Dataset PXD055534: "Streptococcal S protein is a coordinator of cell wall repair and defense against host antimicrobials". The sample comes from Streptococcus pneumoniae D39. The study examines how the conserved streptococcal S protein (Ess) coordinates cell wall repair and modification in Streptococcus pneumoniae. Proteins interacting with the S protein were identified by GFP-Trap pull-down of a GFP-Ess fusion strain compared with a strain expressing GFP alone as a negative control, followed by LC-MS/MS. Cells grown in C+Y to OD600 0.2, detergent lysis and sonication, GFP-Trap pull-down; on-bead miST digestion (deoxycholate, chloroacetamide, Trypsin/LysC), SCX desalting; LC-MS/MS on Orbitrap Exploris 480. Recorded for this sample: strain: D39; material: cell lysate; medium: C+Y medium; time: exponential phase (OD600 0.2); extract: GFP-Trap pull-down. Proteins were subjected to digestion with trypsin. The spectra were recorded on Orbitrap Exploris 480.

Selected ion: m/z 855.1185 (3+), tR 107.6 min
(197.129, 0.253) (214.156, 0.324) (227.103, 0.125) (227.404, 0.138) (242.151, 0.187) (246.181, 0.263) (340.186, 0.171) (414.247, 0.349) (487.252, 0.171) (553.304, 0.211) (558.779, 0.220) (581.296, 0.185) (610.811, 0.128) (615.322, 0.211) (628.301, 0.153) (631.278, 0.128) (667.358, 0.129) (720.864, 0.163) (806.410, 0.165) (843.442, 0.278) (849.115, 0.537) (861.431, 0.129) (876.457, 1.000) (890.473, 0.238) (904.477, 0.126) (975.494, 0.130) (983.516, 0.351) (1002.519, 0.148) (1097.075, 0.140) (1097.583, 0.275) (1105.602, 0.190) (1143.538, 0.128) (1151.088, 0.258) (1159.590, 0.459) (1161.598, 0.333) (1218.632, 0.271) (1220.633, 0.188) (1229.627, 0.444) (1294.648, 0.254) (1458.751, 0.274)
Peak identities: y2 +VK = 246.18, y7 = 876.46, y9 +TK = 1105.60, y9^2 = 553.30, y10 +D = 1220.63, y10^2 = 610.81, y11^2 +L = 667.36, y15^2 = 890.47, y17^2 +SV = 983.52, y19^2 +NL = 1097.08, y20^2 +E = 1161.60, b2 +QL = 242.15, b13 = 1458.75, b20^2 = 1159.59, b5-NH3 = 581.30, b20-NH3^2 = 1151.09, a2 = 214.16, prec-H2O^3 = 849.12, int. VP = 197.13, y19^2 13C = 1097.58
Top candidate: QLENLSVPVVELDTKPFRDDVK and a sodium ion in place of a proton (+21.982 Da), position not fixed by the fragments
How sure: 40%
Observed mass: 2562.334 Da